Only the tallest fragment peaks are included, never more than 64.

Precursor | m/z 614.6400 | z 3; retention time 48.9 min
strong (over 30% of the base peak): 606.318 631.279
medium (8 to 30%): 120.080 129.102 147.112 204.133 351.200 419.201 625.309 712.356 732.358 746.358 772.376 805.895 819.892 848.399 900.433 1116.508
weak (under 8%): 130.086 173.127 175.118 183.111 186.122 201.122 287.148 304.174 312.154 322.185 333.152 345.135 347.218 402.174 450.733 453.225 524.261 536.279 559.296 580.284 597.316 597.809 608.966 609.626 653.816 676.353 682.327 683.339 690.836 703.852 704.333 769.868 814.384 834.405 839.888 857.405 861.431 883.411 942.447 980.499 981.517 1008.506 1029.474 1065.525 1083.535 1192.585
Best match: FRDPDLRQMFGQFGK (99%)
Formula: C83H124N24O22S
Theoretical neutral mass: 1840.9043 Da
Precursor error: -3.3 ppm
Share of listed intensity explained: 72%
Neutral mass: 1840.898 Da
Order not shown by the fragments: F1-R2, P4-D5, L6-R7
Annotation: 120.080 imm F, 129.102 y1-H2O, 130.086 y1-NH3, 147.112 y1, 186.122 y2-H2O, 204.133 y2, 287.148 b2-NH3, 304.174 b2, 333.152 internal-FGQ, 351.200 y3, 402.174 b3-NH3, 419.201 b3, 450.733 b7²⁺, 536.279 y5, 580.284 b9²⁺, 597.809 y10-NH3²⁺, 606.318 y10²⁺, 608.966 precursor-NH3³⁺, 631.279 b5, 653.816 b10²⁺, 682.327 b11²⁺, 712.356 y12²⁺, 746.358 b12²⁺, 769.868 y13²⁺, 814.384 y7, 819.892 b13²⁺, 839.888 b14-NH3²⁺, 848.399 b14²⁺, 942.447 y8

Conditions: Sample species: Homo sapiens. Peptides were generated by digestion with trypsin. MS2 fragmentation method: HCD.